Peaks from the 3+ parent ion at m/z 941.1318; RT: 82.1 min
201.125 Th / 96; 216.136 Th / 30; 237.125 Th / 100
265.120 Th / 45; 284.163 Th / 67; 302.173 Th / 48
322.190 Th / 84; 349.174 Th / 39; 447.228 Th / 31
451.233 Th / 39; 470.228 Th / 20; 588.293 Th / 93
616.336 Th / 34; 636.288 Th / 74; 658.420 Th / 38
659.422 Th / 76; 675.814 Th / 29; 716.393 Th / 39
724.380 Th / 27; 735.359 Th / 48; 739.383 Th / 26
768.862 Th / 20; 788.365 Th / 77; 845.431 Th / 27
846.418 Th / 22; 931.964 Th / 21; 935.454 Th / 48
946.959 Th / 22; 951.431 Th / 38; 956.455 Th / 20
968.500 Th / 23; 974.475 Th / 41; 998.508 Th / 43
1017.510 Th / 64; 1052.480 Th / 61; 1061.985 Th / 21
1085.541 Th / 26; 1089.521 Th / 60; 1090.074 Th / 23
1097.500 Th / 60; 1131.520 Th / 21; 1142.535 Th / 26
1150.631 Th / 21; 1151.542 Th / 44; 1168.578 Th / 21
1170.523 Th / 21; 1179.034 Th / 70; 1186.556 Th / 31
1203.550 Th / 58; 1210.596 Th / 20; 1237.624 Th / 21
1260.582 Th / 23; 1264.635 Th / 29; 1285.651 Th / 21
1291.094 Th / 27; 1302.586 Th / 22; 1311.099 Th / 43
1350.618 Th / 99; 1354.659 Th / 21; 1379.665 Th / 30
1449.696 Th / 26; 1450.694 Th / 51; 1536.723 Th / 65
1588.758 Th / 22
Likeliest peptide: KLC[Carbamidomethyl]EQEPLSTVSVFNDEEKHEFR 0.99
Precursor error: +12.3 ppm
Intensity explained: 44%
Bonds covered: 15 of 22
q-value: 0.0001
Measured neutral mass: 2820.374 Da
Explained peaks: int(LST-H2O) at 284.163 | int(LST) at 302.173 | y2 at 322.190 | y3 at 451.233 | y4 at 588.293 | y10^2 at 675.814 | y5 at 716.393 | y12^2 at 768.862 | b6 at 788.365 | y6 at 845.431 | parent-NH3^3 at 935.454 | y7-H2O at 956.455 | y7 at 974.475 | b8 at 998.508 | y17^2 at 1017.510 | b9 at 1085.541 | y8 at 1089.521 | b10-H2O at 1168.578 | y9 at 1203.550 | y20^2 at 1210.596 | b11 at 1285.651 | y10 at 1350.618 | b12-H2O at 1354.659 | y11 at 1449.696 | y12 at 1536.723

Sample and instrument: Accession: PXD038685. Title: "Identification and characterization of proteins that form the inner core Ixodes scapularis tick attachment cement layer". Organisms in this study: Ixodes scapularis and Oryctolagus cuniculus. The study identifies proteins forming the inner core layer of Ixodes scapularis attachment cement, aiming to find targets whose disruption would prevent tick feeding. Cement was isolated by laser-capture microdissection from cryosections of rabbit skin biopsies at sites where adult female ticks had been attached for 6 h or 24 h, and proteins were identified by LC-MS/MS, with unfed tick mouthparts used for comparison. Sample conditions: extract: urea protein extract, trypsin digest. Proteins were proteolysed with trypsin. The mass spectrometer used for acquisition was Q Exactive HF.